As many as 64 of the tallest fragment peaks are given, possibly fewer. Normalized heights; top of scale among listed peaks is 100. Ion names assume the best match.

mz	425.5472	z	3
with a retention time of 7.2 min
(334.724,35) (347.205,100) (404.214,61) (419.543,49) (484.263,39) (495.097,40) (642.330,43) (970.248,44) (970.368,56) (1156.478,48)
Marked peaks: {"347.205": "y(3)", "484.263": "y(4)", "642.330": "y(6)", "404.214": "precursor-CH4SO+++", "419.543": "precursor-H2O+++"}
Best hit: RVM[Oxidation]ETASHTAR
P(correct): 90%
Mods: oxidation on M3
Formula: C50H87N19O18S
Error: +0.0 ppm
Explained intensity: 57%
Cleavages seen: 3 of 10
From protein: Replication factor C, subunit 3 (SS50377_22950, V6M120)
Location: 129-139
Measured neutral mass: 1273.620 Da

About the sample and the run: The sample comes from Spironucleus salmonicida. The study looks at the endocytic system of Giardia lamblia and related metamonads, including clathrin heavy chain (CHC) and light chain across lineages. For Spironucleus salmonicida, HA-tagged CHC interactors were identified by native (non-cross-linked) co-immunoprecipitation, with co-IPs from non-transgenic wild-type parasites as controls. Conditions of this sample: extract: native anti-HA co-immunoprecipitation eluate. Proteolytic enzyme: trypsin. Acquired on Orbitrap Fusion Lumos.